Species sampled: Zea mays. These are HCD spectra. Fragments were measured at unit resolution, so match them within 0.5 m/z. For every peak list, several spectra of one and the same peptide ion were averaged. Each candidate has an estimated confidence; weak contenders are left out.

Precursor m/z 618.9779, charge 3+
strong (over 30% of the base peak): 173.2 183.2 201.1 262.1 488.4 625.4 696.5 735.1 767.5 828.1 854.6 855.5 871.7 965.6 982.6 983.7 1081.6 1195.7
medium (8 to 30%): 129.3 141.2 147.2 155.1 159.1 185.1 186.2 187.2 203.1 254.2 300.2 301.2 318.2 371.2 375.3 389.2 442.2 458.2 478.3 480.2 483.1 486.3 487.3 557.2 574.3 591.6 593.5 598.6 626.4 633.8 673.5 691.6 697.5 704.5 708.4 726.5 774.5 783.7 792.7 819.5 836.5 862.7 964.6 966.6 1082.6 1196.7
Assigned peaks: 147.2 -> y1, 262.1 -> y2, 375.3 -> y3, 488.4 -> y4, 625.4 -> y5, 696.5 -> y6, 767.5 -> y7, 854.6 -> y8, 982.6 -> y9, 1081.6 -> y10, 1195.7 -> y11, 598.6 -> y11^2+, 633.8 -> y12^2+, 691.6 -> y13^2+, 735.1 -> y14^2+, 792.7 -> y15^2+, 828.1 -> y16^2+, 871.7 -> y17^2+, 201.1 -> b2, 774.5 -> b8, 836.5 -> y8-18, 964.6 -> y9-18, 183.2 -> b2-18, 254.2 -> b3-18, 173.2 -> a2, 626.4 -> y5 13C, 697.5 -> y6 13C, 855.5 -> y8 13C, 983.7 -> y9 13C, 1082.6 -> y10 13C, 1196.7 -> y11 13C
Peptide: LSADSDANVQSAAHLLDK (0.99)
Modified residues: none; Chemical formula: C77H127N23O30; Share of listed intensity explained: 65%